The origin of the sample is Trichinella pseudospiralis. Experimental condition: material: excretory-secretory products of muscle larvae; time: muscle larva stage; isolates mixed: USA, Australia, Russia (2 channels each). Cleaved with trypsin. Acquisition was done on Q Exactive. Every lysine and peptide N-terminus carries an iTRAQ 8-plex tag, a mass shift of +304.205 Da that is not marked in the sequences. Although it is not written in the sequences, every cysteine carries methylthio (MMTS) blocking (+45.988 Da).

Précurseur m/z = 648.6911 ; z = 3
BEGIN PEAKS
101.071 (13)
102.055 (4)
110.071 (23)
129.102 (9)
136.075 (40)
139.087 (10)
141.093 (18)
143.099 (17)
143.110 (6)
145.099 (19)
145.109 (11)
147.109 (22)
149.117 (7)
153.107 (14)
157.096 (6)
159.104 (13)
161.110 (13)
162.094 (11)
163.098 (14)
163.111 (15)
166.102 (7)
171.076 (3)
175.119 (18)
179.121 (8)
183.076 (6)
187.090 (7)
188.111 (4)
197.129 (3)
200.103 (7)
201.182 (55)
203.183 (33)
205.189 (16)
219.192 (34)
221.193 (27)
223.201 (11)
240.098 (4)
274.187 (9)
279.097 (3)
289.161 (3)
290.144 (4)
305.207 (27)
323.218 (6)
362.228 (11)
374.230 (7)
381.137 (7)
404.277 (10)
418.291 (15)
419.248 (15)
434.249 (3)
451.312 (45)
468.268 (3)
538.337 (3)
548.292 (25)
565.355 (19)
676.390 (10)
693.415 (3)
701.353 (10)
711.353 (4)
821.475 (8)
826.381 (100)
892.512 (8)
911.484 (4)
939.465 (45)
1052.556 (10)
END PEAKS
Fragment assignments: 451.312 is y1+ +K; 565.355 is y2+ +N; 693.415 is y3+ +Q; 821.475 is y4+ +Q; 892.512 is y5+ +A; 419.248 is b1+ +N; 548.292 is b2+ +E; 711.353 is b3+ +Y; 826.381 is b4+ +D; 939.465 is b5+ +I; 1052.556 is b6+ +I; 676.390 is y3-NH3+; 101.071 is Q immonium; 102.055 is E immonium; 136.075 is Y immonium
Likeliest peptide: NEYDIIAQQNK (confidence 0.99)
Modifications: only the fixed ones
Elemental formula: C71[13C]14H138N22[15N]2O27
Precursor error: -3.0 ppm
Share of listed intensity explained: 37%
Cleavages seen: 10 of 10
Neutral mass: 1943.051 Da